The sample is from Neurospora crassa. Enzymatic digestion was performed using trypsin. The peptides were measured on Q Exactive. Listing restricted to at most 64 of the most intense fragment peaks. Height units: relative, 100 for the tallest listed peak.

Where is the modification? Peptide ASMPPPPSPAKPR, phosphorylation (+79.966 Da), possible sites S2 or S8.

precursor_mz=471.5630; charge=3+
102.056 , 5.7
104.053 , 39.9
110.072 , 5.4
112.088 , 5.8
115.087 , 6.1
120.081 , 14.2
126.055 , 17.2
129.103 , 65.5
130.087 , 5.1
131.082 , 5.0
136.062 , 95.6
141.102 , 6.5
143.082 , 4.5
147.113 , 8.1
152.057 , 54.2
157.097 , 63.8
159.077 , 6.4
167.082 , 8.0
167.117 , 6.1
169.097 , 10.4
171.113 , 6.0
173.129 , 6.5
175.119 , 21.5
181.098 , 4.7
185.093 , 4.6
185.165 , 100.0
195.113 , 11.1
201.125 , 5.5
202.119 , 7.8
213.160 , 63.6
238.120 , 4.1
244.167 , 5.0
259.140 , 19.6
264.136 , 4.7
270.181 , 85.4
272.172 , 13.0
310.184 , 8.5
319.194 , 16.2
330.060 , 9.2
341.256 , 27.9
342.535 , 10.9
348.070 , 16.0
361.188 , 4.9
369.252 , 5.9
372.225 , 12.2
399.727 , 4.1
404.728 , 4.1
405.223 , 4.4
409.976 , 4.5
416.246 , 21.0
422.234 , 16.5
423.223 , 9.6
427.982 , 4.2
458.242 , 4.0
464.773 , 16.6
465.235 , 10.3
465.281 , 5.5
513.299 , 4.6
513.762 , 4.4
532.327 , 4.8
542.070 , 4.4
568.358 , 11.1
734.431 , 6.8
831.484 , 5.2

The observation of b2 at 159.077, y8++ at 465.235 and y9++ at 513.762 is consistent with S8 and inconsistent with S2. Assigned site S8: ASMPPPPS(+79.97)PAKPR.

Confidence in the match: almost certain
Peak identities: [(104.05, "immonium M"), (112.09, "immonium R-NH3"), (131.08, "a2"), (159.08, "b2"), (175.12, "y1"), (272.17, "y2"), (319.19, "y6-H3PO4++"), (416.25, "y8-H3PO4++"), (464.77, "y9-H3PO4++"), (465.24, "y8++"), (513.30, "y10-H3PO4++"), (513.76, "y9++"), (568.36, "y5"), (734.43, "y7-H3PO4"), (831.48, "y8-H3PO4")]